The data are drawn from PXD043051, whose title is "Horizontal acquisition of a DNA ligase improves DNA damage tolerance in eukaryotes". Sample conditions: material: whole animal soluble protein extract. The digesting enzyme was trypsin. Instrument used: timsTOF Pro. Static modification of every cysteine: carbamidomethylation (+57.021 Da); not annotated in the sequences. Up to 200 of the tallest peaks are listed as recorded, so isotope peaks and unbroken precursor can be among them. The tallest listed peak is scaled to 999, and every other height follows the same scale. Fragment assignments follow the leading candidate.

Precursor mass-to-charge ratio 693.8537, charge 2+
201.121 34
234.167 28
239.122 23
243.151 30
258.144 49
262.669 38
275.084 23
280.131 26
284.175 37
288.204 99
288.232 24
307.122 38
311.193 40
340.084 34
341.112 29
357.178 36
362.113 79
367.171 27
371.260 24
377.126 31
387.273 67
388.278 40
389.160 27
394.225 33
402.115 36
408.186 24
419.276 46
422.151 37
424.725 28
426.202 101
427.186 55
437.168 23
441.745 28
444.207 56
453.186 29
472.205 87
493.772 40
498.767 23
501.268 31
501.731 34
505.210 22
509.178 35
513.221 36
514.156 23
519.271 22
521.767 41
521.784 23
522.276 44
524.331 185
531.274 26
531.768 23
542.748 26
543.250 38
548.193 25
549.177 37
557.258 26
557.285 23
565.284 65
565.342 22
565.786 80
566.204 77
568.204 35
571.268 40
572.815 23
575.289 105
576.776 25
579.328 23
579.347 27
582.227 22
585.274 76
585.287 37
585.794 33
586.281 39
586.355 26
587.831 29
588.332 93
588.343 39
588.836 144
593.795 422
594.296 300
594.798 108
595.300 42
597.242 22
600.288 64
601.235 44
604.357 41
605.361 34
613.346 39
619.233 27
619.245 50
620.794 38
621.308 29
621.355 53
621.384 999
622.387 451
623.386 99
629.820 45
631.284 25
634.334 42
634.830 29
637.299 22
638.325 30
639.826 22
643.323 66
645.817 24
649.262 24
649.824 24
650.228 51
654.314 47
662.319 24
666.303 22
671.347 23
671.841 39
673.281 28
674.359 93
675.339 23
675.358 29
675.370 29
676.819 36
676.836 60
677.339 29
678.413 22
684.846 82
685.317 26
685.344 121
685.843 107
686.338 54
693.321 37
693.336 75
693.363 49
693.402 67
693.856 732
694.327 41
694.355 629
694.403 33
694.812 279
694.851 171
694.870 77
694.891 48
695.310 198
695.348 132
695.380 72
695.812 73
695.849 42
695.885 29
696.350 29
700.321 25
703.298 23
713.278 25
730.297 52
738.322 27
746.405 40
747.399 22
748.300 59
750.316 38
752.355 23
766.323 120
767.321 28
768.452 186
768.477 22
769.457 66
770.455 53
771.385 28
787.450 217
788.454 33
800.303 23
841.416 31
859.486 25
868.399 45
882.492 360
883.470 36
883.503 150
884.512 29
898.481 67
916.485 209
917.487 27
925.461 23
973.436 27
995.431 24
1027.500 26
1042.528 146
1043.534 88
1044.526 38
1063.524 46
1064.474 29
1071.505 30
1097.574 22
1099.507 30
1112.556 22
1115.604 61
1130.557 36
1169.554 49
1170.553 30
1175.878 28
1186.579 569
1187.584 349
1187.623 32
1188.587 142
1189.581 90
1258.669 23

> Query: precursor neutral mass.
1385.693 Da, i.e. (m/z − 1.00728) × 2.

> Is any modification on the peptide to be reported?
None.

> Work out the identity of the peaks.
288.204 = y2 +IR, 387.273 = y3 +V, 524.331 = y4 +H, 621.384 = y5 +P, 768.452 = y6 +F, 882.492 = y7 +N, 441.745 = y7²⁺, 1042.528 = y8 +C, 521.767 = y8²⁺, 565.284 = y9²⁺ +S, 1186.579 = y10 +G, 593.795 = y10²⁺, 643.323 = y11²⁺ +V, 201.121 = b2 +TV, 258.144 = b3 +G, 505.210 = b5 +SC, 619.245 = b6 +N, 766.323 = b7 +F, 1099.507 = b10 +PHV, 604.357 = y5-NH3, 1169.554 = y10-NH3, 585.274 = y10-NH3²⁺, 634.334 = y11-H2O²⁺, 601.235 = b6-H2O, 748.300 = b7-H2O, 738.322 = a7, 1071.505 = a10, 684.846 = p-H2O²⁺, 685.344 = p-NH3²⁺, 693.856 = p²⁺, 275.084 = internal CN, 362.113 = internal SCN, 422.151 = internal CNF, 509.178 = internal SCNF, 565.786 = y9²⁺ isotope, 594.296 = y10²⁺ isotope, 594.798 = y10²⁺ 2nd isotope, 595.300 = y10²⁺ 3rd isotope, 622.387 = y5 isotope, 623.386 = y5 2nd isotope, 634.830 = y11-H2O²⁺ isotope, 685.843 = p-NH3²⁺ isotope, 686.338 = p-NH3²⁺ 2nd isotope, 694.355 = p²⁺ isotope, 694.851 = p²⁺ 2nd isotope, 767.321 = b7 isotope, 769.457 = y6 isotope, 770.455 = y6 2nd isotope, 883.503 = y7 isotope, 884.512 = y7 2nd isotope, 1043.534 = y8 isotope, 1170.553 = y10-NH3 isotope, 1187.584 = y10 isotope, 1188.587 = y10 2nd isotope, 1189.581 = y10 3rd isotope

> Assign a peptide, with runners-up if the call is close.
* TVGSCNFPHVIR 0.99

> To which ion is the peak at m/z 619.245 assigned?
m/z 619.245: b6, the first 6 residues (TVGSCN), charge 1+.

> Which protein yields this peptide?
mitogen-activated protein kinase kinase (EDS130_LOCUS26418, A0A814MR45, Adineta ricciae), residues 116 to 127 (not unique: other genes encoding it, 1).